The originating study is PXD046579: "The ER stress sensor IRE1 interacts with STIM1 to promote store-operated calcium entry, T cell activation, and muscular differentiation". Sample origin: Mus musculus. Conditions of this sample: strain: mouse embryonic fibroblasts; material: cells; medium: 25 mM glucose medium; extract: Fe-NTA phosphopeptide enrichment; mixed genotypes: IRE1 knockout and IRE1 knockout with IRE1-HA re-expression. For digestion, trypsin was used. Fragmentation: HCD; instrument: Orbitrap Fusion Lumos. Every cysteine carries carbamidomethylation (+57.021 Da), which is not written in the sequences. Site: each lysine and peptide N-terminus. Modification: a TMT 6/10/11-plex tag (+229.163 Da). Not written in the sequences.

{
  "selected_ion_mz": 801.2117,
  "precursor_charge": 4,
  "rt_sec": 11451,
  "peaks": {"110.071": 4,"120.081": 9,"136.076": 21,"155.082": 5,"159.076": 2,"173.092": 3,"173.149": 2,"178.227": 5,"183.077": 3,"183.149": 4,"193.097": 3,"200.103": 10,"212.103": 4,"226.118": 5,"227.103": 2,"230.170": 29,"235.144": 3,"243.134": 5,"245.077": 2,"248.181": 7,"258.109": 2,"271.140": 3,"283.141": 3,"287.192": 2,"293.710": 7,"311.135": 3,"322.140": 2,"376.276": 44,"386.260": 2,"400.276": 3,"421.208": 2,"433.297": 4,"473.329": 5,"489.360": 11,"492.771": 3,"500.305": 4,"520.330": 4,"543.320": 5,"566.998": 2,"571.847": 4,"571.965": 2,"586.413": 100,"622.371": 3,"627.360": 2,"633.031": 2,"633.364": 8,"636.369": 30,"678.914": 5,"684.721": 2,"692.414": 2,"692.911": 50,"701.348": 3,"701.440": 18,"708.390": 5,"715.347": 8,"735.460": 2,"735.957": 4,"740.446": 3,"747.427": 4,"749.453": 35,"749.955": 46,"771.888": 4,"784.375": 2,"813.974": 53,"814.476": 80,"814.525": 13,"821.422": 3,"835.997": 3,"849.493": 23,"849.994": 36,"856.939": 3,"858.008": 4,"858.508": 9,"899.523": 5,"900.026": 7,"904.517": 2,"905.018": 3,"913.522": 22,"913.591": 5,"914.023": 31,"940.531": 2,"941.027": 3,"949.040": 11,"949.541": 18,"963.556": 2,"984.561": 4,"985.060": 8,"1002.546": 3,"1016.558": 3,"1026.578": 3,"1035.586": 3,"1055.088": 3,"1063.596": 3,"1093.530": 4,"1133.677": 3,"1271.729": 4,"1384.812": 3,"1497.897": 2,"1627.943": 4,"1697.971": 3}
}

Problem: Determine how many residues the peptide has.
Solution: Its length is 26 residues.

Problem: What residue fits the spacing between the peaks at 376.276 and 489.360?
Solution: With a residue mass of 113.084, leucine or isoleucine (L/I) matches the gap of 113.084.

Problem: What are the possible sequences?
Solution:
#1 GIIRPGTAFELLEAQAATGYVIDPIK (confidence 99%)

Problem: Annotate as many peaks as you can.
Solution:
  120.081 immonium F
  136.076 immonium Y
  155.082 int PG
  159.076 int GT
  173.092 int TA
  200.103 int AQ
  230.170 tag ion
  243.134 int EL
  271.140 int AQA
  287.192 b1+
  293.710 y3++
  322.140 int TGY
  376.276 y1+
  400.276 b2+
  421.208 int TGYV
  489.360 y2+
  571.847 b9++
  586.413 y3+
  627.360 b10-H2O++
  636.369 b10++
  692.911 b11++
  701.440 y4+
  740.446 b12-H2O++
  749.453 b12++
  749.955 b12++ isotope
  813.974 b13++
  814.476 b13++ isotope
  814.525 y5+
  849.493 b14++
  849.994 b14++ isotope
  904.517 b15-H2O++
  905.018 b15-H2O++ isotope
  913.522 b15++
  913.591 y6+
  914.023 b15++ isotope
  940.531 b16-NH3++
  941.027 b16-NH3++ isotope
  949.040 b16++
  949.541 b16++ isotope
  984.561 b17++
  985.060 b17++ isotope
  1026.578 b18-NH3++
  1055.088 b19-NH3++
  1063.596 b19++
  1133.677 y8+
  1271.729 b10+
  1384.812 b11+
  1497.897 b12+
  1697.971 b14+

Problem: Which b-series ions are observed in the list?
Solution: b1, b2, b9, b10, b11, b12, b13, b14, b15, b16, b17 and b19.